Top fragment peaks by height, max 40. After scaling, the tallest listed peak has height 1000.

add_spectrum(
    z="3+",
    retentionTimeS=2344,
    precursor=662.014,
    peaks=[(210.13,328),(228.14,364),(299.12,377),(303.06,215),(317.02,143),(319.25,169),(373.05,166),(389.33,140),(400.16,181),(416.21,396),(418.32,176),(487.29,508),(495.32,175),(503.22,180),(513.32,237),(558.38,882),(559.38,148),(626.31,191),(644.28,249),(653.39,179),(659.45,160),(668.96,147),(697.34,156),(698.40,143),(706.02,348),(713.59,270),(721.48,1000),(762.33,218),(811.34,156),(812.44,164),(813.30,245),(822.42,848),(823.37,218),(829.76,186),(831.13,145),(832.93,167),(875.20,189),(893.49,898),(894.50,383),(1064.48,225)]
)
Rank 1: GSTATLGNFAK(+43.01)ATYAALQR, 90%
Modifications: carbamylation on K11
Formula: C86H138N26O28
Explained intensity: 63%
Bonds covered: 10 of 18
Observed mass: 1983.020 Da
Residues whose order the peaks leave open: G1-A4, L6-A10, Q18-R19
Labelled peaks:
b3-H2O 228.14
b4-H2O 299.12
y2 303.06
b4 317.02
b5-H2O 400.16
y3 416.21
b5 418.32
y4 487.29
a6 503.22
b6-H2O 513.32
y5 558.38
y5 13C 559.38
y6 721.48
y7 822.42
y7 13C 823.37
y8 893.49
y8 13C 894.50
y9 1064.48

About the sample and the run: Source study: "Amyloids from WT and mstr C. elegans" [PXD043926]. The biological material was derived from Caenorhabditis elegans. Sample details: strain: N2; genotype: wild type; material: whole worms; time: young adult; extract: amyloid enrichment (water-recovered, NaCl-precipitated insoluble fraction). The proteins underwent trypsin digestion. Spectra were acquired by HCD fragmentation; the instrument was Orbitrap Fusion Lumos. Low-resolution MS/MS; allow 0.5 m/z on fragment masses.